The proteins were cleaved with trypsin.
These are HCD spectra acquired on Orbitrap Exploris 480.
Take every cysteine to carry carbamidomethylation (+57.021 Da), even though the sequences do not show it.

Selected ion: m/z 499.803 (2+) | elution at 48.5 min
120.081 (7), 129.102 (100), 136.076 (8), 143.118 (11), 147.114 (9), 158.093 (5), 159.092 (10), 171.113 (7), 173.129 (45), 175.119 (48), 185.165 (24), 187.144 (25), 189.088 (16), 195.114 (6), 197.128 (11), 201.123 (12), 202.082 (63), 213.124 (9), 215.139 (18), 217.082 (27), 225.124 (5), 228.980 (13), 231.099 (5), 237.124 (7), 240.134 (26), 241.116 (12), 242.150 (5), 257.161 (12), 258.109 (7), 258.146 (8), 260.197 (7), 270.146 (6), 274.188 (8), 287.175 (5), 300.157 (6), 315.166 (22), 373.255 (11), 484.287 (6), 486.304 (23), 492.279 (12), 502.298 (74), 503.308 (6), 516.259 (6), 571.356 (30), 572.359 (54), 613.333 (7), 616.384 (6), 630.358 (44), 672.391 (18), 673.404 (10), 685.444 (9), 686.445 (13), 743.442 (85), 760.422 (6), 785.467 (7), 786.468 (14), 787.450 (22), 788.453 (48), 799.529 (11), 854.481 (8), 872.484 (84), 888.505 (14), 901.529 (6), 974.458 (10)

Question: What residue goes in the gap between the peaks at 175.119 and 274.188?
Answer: For a gap of 99.069, the match is valine (V), with residue mass 99.068.

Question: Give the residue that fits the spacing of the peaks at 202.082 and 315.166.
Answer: The spacing of 113.084 matches leucine or isoleucine (L/I), whose residue mass is 113.084.

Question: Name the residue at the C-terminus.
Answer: Arginine [R].

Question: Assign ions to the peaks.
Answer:
m/z 175.119: y1 +R
m/z 274.188: y2 +V
m/z 571.356: y5 +PIS
m/z 202.082: b2 +SN
m/z 315.166: b3 +L
m/z 158.093: y1-NH3
m/z 257.161: y2-NH3

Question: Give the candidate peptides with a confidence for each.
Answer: SNLLPISVR
ID confidence: 0.95

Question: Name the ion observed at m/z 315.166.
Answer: Ion b3 is the peak at m/z 315.166: the first 3 residues (SNL), charge 1+.

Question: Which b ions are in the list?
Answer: b2 and b3.

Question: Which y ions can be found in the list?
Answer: y1, y2 and y5.